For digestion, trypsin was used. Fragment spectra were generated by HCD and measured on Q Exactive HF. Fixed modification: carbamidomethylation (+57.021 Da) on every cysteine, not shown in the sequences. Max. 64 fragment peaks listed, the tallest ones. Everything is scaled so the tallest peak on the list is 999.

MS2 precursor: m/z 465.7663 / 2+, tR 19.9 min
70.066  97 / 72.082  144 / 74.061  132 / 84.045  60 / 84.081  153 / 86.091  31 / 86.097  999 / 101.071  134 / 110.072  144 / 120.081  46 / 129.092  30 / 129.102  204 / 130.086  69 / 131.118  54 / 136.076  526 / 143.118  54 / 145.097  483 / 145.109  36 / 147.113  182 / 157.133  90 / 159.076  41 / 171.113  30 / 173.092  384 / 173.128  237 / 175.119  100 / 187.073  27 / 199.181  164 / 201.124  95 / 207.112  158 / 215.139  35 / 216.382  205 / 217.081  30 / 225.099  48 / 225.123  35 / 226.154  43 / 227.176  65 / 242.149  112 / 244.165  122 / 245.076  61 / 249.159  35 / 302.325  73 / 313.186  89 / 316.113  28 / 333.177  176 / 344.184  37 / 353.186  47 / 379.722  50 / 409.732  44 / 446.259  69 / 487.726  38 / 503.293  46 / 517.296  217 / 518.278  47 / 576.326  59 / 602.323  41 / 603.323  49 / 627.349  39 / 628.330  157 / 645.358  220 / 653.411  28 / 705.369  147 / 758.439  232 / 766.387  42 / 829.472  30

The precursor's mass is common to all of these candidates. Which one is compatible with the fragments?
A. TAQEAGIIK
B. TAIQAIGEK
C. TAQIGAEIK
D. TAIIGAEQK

The answer is TAIQAIGEK, option B. b and y ions matched: 5 for A, 9 for B, 6 for C and 6 for D.

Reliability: secure, 99%
Explained peaks: 74.061 -> a1 | 84.045 -> imm. E-H2O | 84.081 -> imm. K-NH3 | 86.097 -> imm. L/I | 101.071 -> imm. Q | 129.102 -> y1-H2O | 130.086 -> y1-NH3 | 143.118 -> internal IG-CO | 145.097 -> a2 | 147.113 -> y1 | 159.076 -> internal GE-CO | 171.113 -> internal IG | 173.092 -> b2 | 187.073 -> internal GE | 242.149 -> internal IQ | 313.186 -> internal AIQ | 333.177 -> y3 | 379.722 -> y7++ | 446.259 -> y4 | 517.296 -> y5 | 627.349 -> y6-H2O | 628.330 -> y6-NH3 | 645.358 -> y6 | 758.439 -> y7 | 829.472 -> y8